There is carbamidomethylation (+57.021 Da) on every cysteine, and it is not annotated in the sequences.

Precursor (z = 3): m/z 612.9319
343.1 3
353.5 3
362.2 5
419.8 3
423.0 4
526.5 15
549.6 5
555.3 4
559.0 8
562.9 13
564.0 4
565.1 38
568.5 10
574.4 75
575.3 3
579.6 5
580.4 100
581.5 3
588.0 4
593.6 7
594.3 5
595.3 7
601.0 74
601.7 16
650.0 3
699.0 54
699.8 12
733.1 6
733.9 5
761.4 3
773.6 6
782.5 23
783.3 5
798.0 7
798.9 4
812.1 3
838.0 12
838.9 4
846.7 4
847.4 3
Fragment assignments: 595.3 (y4+), 699.0 (y11++), 782.5 (y12++ +S(+79.97)), 565.1 (y13+++ +E), 798.0 (y13-H3PO4++), 559.0 (y13-H2O+++), 343.1 (b4-H3PO4+), 580.4 (precursor-H3PO4+++)
Sequences that fit:
1) GSES(+79.97)PNSFLDQEYRK	firm, 98%
Modified residues: phosphorylation on S4; Precursor mass error: +0.6 ppm; Explained intensity: 42%; From protein: Connector enhancer of kinase suppressor of ras 2 (Cnksr2, Q80YA9); Protein's organism: Mus musculus; Measured neutral mass: 1835.774 Da; Residues the ladder does not order: G1-S2, P5-Q11, E12-K15

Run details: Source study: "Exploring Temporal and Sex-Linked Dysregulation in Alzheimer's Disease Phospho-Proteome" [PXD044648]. Species sampled: Mus musculus. Digestion of the proteins employed trypsin. Recorded with CID fragmentation (instrument: LTQ Orbitrap Elite). MS2 resolution: low (0.5 m/z tolerance).